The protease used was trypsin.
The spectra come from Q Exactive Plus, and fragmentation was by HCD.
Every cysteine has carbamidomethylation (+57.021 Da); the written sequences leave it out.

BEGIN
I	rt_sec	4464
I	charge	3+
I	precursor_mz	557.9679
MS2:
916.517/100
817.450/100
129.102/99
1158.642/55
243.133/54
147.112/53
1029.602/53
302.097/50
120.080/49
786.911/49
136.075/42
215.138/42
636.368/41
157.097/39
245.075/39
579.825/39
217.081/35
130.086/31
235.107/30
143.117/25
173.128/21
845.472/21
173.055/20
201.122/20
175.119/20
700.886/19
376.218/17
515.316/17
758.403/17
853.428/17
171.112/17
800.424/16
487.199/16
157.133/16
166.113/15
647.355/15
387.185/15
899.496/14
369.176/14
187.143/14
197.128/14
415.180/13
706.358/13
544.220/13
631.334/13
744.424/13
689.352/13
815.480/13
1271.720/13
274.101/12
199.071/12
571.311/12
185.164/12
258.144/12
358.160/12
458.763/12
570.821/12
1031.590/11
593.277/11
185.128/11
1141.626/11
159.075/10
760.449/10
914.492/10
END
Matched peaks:
mz,ion
147.112,y1
376.218,y3
817.450,y7
916.517,y8
458.763,y8++
1029.602,y9
1158.642,y10
579.825,y10++
1271.720,y11
636.368,y11++
700.886,y12++
758.403,y13++
786.911,y14++
157.097,b2
130.086,y1-NH3
258.144,y2-NH3
800.424,y7-NH3
899.496,y8-NH3
1141.626,y10-NH3
570.821,y10-H2O++
571.311,y10-NH3++
129.102,a2
143.117,internal-GI-CO
171.112,internal-GI
173.055,internal-GD
199.071,internal-DT-H2O
215.138,internal-EI-CO
217.081,internal-DT
243.133,internal-EI
245.075,internal-DE
302.097,internal-GDE
358.160,internal-DEI
415.180,internal-GDEI
487.199,internal-DEIE
Match: VGDEIEIVGIRDTQK - 0.99
Theoretical neutral mass: 1670.8839 Da
Share of listed intensity explained: 69%
Backbone bonds with an ion: 10 of 14
Measured neutral mass: 1670.882 Da
Stretches of unproven order: G9-D12, T13-Q14